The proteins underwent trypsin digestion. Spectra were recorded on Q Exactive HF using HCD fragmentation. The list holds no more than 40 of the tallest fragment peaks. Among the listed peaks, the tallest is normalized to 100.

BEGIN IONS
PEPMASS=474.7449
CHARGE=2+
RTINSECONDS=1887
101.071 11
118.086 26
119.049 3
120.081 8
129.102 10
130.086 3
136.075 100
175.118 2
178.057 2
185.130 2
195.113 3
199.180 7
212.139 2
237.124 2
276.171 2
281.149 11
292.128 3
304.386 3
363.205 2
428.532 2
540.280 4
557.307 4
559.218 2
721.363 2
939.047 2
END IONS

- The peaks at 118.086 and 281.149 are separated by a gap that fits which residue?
  The gap amounts to 163.063; the matching residue is tyrosine (Y) at residue mass 163.063.

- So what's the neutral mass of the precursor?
  The neutral mass is 947.475 Da, from (m/z − 1.00728) × 2.

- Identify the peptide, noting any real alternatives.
  KFTYQYV
Probability correct: 0.95

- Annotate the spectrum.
  y1 +V at 118.09, y2 +Y at 281.15, b2 +KF at 276.17, b4 +TY at 540.28, int(YQ) at 292.13, imm Q at 101.07, imm F at 120.08, imm Y at 136.08

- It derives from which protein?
  Tudor domain-containing protein (PCOR1329_LOCUS142, A0ABN9PDL0, Prorocentrum cordatum), residues 327 to 333.

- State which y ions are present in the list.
  y1 and y2.